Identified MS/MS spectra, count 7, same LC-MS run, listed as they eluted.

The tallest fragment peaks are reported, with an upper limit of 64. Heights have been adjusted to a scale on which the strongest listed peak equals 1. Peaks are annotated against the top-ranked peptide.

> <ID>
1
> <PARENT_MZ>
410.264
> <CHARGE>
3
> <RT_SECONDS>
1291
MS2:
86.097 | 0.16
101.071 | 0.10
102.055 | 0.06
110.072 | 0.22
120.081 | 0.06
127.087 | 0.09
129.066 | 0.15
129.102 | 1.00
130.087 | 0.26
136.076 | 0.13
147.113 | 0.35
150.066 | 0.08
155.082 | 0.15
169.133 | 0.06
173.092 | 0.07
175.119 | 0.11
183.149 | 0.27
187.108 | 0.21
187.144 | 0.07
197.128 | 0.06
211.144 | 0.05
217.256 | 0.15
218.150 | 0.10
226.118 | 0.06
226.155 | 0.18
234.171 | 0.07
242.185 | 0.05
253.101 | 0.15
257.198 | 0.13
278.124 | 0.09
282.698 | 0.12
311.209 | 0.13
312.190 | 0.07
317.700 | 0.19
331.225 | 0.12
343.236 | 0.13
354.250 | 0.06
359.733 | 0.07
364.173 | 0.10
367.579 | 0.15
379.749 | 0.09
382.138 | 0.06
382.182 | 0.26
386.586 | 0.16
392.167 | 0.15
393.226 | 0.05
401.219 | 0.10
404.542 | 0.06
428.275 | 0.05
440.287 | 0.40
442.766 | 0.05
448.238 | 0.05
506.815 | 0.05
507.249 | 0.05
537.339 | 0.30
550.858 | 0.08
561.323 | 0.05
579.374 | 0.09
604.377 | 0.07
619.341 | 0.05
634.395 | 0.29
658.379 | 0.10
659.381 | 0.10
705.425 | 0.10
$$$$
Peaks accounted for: 129.102: y1-H2O | 440.287: y4 | 147.113: y1 | 537.339: y5 | 634.395: y6 | 130.087: y1-NH3 | 317.700: y6++ | 386.586: y11+++ | 86.097: imm. L/I | 367.579: y10+++ | 129.066: b2 | 343.236: y3 | 101.071: a2 | 579.374: y11++ | 550.858: y10++ | 226.118: b3 | 354.250: int(KKP)
Suggested sequence: AGPIKKPPPPVK (0.99)

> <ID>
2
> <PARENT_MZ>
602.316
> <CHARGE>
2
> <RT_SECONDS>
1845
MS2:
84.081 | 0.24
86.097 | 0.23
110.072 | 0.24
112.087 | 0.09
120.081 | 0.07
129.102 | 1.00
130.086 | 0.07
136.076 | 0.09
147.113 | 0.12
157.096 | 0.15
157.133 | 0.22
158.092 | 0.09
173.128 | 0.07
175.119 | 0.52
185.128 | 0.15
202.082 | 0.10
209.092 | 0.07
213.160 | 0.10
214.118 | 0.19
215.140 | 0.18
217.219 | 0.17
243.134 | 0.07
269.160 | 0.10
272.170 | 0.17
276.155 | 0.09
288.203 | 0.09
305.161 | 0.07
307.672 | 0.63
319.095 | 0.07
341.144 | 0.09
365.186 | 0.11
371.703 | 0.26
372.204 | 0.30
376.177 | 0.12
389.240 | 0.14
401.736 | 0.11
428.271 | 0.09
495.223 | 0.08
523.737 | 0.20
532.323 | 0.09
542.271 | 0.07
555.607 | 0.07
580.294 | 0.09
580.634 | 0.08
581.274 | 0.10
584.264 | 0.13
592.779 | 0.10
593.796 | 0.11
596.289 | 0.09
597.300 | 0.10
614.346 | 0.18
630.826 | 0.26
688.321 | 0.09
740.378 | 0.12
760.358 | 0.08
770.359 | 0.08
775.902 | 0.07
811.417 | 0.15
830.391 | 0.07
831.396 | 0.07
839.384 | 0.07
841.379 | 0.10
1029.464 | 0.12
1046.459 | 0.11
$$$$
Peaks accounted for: 175.119: y1 | 86.097: imm. L/I | 376.177: b7-H2O++ | 593.796: precursor-NH3++ | 401.736: y6++ | 202.082: b2 | 158.092: y1-NH3 | 532.323: y4 | 112.087: imm. R-NH3 | 120.081: imm. F | 305.161: y2-NH3
Suggested sequence: SNAERNPLFR (0.90)

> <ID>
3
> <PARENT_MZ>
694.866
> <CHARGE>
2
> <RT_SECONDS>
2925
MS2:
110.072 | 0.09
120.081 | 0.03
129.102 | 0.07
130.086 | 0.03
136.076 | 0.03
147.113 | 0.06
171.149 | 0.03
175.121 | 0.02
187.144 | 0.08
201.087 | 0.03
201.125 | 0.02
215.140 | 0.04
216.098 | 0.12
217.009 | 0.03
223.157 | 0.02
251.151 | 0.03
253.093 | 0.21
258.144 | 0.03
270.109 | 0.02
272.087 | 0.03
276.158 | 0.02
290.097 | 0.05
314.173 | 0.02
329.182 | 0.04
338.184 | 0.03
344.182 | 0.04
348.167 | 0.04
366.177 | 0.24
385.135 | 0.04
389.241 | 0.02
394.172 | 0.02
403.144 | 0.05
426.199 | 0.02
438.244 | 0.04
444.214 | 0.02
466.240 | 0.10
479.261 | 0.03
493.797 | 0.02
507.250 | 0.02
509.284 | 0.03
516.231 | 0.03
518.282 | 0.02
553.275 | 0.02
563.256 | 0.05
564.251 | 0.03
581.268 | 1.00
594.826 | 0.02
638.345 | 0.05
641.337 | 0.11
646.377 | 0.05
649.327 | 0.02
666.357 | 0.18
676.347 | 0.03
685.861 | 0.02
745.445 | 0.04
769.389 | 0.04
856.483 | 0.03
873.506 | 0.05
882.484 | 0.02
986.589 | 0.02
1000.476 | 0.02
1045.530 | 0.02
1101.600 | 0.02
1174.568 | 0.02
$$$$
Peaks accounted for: 129.102: y1-H2O | 147.113: y1 | 646.377: y5 | 873.506: y7 | 638.345: y11++ | 403.144: b4 | 745.445: y6 | 385.135: b4-H2O | 130.086: y1-NH3 | 201.087: b2 | 856.483: y7-NH3 | 516.231: b5 | 258.144: y2-H2O | 986.589: y8 | 270.109: b3-H2O | 518.282: y4 | 276.158: y2 | 493.797: y8++ | 389.241: y3 | 685.861: precursor-H2O++ | 594.826: y10++
Suggested sequence: [Acetyl]-ASSDIQVKELEK (0.99)

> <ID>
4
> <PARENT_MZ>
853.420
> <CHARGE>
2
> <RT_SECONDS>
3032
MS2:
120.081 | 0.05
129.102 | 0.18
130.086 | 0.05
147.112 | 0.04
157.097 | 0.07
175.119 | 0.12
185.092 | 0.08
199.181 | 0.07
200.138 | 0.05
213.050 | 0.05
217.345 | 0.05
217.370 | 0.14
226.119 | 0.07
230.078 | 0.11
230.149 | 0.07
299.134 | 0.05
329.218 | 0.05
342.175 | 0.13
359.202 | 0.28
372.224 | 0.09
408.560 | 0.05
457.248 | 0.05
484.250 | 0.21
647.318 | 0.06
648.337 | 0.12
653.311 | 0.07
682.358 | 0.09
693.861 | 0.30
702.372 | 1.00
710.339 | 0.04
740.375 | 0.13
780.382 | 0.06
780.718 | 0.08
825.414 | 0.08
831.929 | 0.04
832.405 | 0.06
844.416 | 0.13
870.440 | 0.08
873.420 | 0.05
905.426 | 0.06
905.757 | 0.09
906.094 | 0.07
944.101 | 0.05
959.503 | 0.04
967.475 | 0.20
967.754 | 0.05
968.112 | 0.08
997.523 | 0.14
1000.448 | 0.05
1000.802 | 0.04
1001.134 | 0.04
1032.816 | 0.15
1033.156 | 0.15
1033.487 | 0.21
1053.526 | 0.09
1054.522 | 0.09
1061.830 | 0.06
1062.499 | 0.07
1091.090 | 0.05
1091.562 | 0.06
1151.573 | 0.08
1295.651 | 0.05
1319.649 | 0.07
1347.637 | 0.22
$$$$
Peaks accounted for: 702.372: y14++ | 693.861: y14-NH3++ | 359.202: y3 | 1347.637: b13 | 844.416: precursor-H2O++ | 342.175: y3-NH3 | 175.119: y1 | 1054.522: y11 M+1 | 1053.526: y11 | 653.311: b5 | 1319.649: a13 | 710.339: b6
Suggested sequence: [Acetyl]-MEPPRGPPVSGAEPSR (0.90)

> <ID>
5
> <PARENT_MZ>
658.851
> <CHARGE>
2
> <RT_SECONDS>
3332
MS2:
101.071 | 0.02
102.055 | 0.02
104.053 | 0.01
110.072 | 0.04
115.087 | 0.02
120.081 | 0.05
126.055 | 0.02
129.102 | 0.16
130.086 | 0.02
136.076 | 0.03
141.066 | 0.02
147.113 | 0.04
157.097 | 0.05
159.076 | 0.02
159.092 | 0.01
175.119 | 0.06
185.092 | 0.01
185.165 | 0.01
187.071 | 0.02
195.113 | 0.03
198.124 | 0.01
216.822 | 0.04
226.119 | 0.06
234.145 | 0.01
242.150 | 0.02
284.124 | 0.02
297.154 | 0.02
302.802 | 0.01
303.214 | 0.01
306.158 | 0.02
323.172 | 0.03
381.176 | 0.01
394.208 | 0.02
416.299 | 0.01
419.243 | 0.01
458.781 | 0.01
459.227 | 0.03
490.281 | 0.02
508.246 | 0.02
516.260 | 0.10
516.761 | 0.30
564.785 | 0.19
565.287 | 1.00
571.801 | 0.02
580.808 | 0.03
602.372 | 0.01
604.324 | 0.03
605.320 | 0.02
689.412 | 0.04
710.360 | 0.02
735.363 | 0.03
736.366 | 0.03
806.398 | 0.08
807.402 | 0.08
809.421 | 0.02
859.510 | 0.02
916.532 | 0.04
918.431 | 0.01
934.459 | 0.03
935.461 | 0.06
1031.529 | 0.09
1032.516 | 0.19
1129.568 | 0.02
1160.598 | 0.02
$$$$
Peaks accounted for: 129.102: a2 | 157.097: b2 | 689.412: y5 | 916.532: y8 | 147.113: y1 | 580.808: y10++ | 102.055: imm. E | 1160.598: y10 | 571.801: y10-H2O++ | 130.086: y1-NH3 | 859.510: y7 | 303.214: y2 | 416.299: y3 | 159.092: imm. W | 458.781: y8++ | 602.372: y4
Suggested sequence: GVEDGGLSWLRK (0.90)
Probably co-isolated: ADPPQAMNALMR, charge 2, m/z 657.82; its peaks: 175.119: y1 | 187.071: b2 | 284.124: b3 | 306.158: y2 | 381.176: b4 | 419.243: y3 | 490.281: y4 | 604.324: y5 | 735.363: y6 | 806.398: y7 | 934.459: y8

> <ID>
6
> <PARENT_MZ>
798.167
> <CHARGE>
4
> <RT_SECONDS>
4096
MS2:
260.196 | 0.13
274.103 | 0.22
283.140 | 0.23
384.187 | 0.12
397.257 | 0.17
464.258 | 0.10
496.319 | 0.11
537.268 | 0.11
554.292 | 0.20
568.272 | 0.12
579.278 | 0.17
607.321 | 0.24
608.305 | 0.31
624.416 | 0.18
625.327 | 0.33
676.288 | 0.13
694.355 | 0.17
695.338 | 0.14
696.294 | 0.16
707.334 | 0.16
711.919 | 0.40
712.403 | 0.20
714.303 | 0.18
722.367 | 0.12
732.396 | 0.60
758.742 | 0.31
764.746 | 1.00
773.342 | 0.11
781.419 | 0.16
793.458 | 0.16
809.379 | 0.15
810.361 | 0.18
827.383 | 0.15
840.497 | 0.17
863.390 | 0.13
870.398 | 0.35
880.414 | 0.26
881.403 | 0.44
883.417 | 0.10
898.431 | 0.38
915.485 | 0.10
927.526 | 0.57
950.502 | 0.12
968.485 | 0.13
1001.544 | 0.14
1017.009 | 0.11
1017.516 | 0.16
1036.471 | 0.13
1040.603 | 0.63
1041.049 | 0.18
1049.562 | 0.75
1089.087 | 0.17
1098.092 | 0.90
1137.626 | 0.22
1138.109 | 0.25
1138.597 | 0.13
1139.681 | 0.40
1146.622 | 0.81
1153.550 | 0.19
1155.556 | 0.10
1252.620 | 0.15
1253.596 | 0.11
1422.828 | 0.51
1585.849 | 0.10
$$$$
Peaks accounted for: 764.746: y21+++ | 1098.092: y20++ | 1146.622: y21++ | 1049.562: y19++ | 1040.603: y9 | 732.396: y20+++ | 927.526: y8 | 1422.828: y13 | 881.403: b10-NH3 | 711.919: y13++ | 1139.681: y10 | 898.431: b10 | 880.414: b10-H2O | 1138.109: y21-NH3++ | 283.140: int(PAN) | 1137.626: y21-H2O++ | 274.103: b3 | 554.292: int(PANTGL) | 624.416: y5 | 810.361: b9-NH3 | 1041.049: y19-NH3++ | 714.303: b8 | 840.497: y7 | 1089.087: y20-H2O++ | 579.278: int(PPPTAD) | 397.257: y3 | 696.294: b8-H2O | 793.458: y14++ | 827.383: b9 | 809.379: b9-H2O | 676.288: int(PTADQY) | 260.196: y2 | 384.187: int(PANT) | 950.502: y17++ | 496.319: y4 | 464.258: y8++
Suggested sequence: DASPANTGLAPPPTADQYPSVVLSTDKVHIK (0.99)

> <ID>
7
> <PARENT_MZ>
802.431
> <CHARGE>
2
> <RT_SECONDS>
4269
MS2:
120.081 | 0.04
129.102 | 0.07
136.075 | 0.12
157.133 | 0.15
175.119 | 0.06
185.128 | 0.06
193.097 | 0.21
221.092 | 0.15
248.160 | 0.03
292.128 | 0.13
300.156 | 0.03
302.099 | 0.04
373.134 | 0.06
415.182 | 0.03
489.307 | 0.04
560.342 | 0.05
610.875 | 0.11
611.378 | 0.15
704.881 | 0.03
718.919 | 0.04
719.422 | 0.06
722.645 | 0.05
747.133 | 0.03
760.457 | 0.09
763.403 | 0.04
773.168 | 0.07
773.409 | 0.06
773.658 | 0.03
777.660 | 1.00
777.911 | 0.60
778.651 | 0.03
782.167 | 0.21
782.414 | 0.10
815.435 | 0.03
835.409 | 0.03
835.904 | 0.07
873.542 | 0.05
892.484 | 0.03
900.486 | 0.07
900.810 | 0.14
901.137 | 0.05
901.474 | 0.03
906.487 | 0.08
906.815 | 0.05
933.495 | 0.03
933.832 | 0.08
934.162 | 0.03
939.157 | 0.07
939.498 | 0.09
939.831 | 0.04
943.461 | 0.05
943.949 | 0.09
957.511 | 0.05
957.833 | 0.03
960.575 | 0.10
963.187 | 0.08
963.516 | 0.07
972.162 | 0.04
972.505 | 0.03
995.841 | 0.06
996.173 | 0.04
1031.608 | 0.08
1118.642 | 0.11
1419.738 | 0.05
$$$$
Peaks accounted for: 157.133: a2 | 1118.642: y11 | 960.575: y9 | 760.457: y7 | 1031.608: y10 | 129.102: y1-H2O | 185.128: b2 | 1419.738: y14 | 873.542: y8 | 560.342: y5 | 489.307: y4 | 415.182: b4 | 248.160: y2 | 300.156: b3
Suggested sequence: AIDDASASISLAQLTK (0.90)

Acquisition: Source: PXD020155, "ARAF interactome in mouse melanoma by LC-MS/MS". The sample was prepared from Mus musculus. Experimental condition: strain: NRAS-mutated mouse melanoma cells; material: cultured melanoma cells; medium: HAM F-12 with 10% fetal bovine serum; extract: anti-ARAF immunoprecipitation, on-bead tryptic digest. Protease used: trypsin. Run on Q Exactive HF-X, fragmented with HCD.